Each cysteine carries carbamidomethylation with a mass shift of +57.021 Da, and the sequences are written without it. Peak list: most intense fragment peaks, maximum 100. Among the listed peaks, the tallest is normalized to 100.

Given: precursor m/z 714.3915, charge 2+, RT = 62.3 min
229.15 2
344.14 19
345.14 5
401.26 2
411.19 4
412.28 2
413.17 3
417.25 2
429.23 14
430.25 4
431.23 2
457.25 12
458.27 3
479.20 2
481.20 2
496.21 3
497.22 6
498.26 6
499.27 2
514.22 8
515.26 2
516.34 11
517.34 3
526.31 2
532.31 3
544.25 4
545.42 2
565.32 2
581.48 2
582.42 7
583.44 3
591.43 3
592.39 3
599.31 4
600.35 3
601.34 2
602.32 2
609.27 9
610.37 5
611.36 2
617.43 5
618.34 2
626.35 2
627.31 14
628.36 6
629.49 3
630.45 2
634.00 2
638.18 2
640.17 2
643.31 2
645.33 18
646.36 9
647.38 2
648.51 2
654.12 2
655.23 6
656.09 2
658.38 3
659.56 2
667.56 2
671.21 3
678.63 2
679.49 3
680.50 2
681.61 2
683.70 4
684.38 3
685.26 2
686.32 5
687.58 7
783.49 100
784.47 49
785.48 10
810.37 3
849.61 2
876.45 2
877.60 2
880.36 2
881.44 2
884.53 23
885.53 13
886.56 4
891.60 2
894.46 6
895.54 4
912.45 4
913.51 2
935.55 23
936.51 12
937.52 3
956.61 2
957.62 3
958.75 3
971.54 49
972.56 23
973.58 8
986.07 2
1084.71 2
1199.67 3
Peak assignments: y3 +LIR = 401.26 | y4 +D = 516.34 | y7 +PGI = 783.49 | y8 +T = 884.53 | y9 +S = 971.54 | y10 +I = 1084.71 | y11 +D = 1199.67 | b3 +LDD = 344.14 | b4 +I = 457.25 | b5 +S = 544.25 | b6 +T = 645.33 | b9 +PGI = 912.45 | b5-18 = 526.31 | b6-18 = 627.31 | b9-18 = 894.46 | a4 = 429.23 | b4 13C = 458.27 | y4 13C = 517.34 | b5 13C = 545.42 | b6-18 13C = 628.36 | b6 13C = 646.36 | y7 13C = 784.47 | y8 13C = 885.53 | b9-18 13C = 895.54 | b9 13C = 913.51 | y9 13C = 972.56
Leading candidate: LDDISTPGIDLIR
Certainty: 0.99
Chemical formula: C62H106N16O22
Monoisotopic mass: 1426.7668 Da
Explained intensity: 60%
Residues whose order the peaks leave open: L1-D2, P7-I9, L11-R13

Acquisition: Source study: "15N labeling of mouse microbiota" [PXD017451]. Stool protein extracted with SDS/urea buffer; day 0 light sample spiked 1:1 into each 15N-labelled sample; in-solution trypsin digestion; LC-MS/MS on LTQ Orbitrap Elite. The sample: organism: Mus musculus gut microbiota; material: stool; treatment: 15N-labelled diet; mixture: labelled sample plus unlabelled day 0 reference. Proteins were subjected to digestion with trypsin. Instrument: LTQ Orbitrap Elite, CID. MS2 resolution: low (0.5 m/z tolerance).